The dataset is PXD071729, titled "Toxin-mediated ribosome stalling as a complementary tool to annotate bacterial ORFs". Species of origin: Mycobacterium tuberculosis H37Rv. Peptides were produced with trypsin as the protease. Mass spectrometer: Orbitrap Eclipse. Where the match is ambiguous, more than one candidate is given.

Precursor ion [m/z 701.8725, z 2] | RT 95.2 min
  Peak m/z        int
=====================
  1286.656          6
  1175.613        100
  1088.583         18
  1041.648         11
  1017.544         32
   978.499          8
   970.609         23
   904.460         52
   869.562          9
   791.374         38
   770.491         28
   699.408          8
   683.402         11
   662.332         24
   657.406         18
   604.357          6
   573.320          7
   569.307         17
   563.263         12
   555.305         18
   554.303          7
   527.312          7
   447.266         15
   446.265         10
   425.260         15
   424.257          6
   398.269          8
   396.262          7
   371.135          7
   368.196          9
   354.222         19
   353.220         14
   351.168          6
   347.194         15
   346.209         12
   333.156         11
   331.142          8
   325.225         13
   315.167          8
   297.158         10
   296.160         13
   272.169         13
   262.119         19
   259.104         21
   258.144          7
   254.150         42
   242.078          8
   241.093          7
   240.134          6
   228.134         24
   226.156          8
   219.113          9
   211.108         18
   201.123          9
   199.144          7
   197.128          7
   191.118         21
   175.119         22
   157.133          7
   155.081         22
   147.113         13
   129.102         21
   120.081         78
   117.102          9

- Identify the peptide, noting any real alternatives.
  VQSALLEVMQER
Estimated confidence: 0.99
Competing matches: none in contention

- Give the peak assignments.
  y(1)	175.119
b(2)-NH3	211.108
b(2)	228.134
b(3)-H2O	297.158
b(3)	315.167
b(4)-H2O	368.196
y(4)	563.263
y(5)	662.332
y(6)	791.374
y(7)	904.460
y(8)	1017.544
y(9)	1088.583
y(10)	1175.613
y(11)-NH3	1286.656

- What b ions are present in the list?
  b2 and b3.

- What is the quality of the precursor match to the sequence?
  +1.3 ppm, based on a calculated m/z of 701.8716.

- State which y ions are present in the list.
  y1, y4, y5, y6, y7, y8, y9 and y10.

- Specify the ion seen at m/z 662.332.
  At m/z 662.332 the ion is y(5), which denotes the last 5 residues (VMQER), charge 1+.